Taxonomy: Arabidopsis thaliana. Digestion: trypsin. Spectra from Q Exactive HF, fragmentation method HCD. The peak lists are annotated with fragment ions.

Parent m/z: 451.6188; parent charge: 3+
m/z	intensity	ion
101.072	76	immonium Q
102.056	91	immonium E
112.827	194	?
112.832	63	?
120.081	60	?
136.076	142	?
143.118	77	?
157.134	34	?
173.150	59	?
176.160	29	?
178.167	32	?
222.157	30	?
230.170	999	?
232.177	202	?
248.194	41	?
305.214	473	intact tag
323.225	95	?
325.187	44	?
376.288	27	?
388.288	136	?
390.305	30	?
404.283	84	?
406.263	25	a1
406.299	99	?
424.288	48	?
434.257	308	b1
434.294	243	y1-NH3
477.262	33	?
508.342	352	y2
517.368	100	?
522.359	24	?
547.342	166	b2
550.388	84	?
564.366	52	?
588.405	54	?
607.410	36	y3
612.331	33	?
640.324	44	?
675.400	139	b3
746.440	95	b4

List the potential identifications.
[+304.2071]-ELQAVGK[+304.2071] (confident, 98%)

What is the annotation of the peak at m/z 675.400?
It is b3 at m/z 675.400: the first 3 residues (ELQ), charge 1+.